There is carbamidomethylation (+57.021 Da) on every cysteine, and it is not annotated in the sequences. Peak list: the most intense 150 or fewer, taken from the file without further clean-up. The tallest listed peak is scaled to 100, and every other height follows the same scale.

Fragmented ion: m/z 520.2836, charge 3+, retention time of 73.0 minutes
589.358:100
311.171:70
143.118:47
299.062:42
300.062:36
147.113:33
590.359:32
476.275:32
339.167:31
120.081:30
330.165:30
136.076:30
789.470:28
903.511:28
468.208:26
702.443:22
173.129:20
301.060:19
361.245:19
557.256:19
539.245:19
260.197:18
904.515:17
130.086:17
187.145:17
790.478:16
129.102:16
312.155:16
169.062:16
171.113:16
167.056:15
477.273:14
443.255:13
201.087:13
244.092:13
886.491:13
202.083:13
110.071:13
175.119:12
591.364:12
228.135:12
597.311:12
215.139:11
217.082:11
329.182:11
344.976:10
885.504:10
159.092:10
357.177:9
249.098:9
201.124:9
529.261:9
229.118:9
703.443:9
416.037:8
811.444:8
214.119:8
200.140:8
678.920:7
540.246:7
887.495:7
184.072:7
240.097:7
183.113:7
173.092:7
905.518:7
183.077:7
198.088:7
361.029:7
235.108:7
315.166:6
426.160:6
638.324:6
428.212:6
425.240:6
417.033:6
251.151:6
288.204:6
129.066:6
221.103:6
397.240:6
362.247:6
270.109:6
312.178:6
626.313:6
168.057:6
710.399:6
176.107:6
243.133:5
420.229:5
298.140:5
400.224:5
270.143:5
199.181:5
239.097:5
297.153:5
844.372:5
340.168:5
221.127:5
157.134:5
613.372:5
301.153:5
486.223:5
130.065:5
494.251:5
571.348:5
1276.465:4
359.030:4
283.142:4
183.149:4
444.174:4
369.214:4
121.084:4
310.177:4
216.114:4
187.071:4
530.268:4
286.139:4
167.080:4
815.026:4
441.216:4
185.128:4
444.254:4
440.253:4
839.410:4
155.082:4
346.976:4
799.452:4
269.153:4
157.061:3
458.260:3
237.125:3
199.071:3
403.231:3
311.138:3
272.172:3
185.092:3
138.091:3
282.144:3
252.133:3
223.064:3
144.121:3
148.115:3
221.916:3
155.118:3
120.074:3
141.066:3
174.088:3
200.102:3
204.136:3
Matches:
* EGGIEAVNSILDTIK	secure
Modifications: none; Error: +2.5 ppm; Cleavages seen: 13 of 14; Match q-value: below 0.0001; Neutral mass: 1557.829 Da
Identified fragments: 129.102 y1-H2O | 130.086 y1-NH3 | 147.113 y1 | 148.115 y1+i | 169.062 b2-H2O | 187.071 b2 | 228.135 internal-GGI | 244.092 b3 | 260.197 y2 | 283.142 internal-VNS-H2O | 301.153 internal-VNS | 312.155 internal-LDT-H2O | 315.166 internal-NSI | 329.182 a4 | 330.165 internal-LDT | 339.167 b4-H2O | 340.168 b4-H2O+i | 357.177 b4 | 361.245 y3 | 362.247 y3+i | 443.255 y8-H2O²⁺ | 458.260 y4-H2O | 468.208 b5-H2O | 476.275 y4 | 486.223 b5 | 529.261 a6 | 530.268 a6+i | 539.245 b6-H2O | 540.246 b6-H2O+i | 557.256 b6 | 571.348 y5-H2O | 589.358 y5 | 590.359 y5+i | 591.364 y5+2i | 638.324 b7-H2O | 702.443 y6 | 703.443 y6+i | 789.470 y7 | 790.478 y7+i | 885.504 y8-H2O | 886.491 y8-NH3 | 887.495 y8-NH3+i | 903.511 y8 | 904.515 y8+i | 905.518 y8+2i

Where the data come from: The enzyme used for digestion was trypsin. Fragmented using HCD.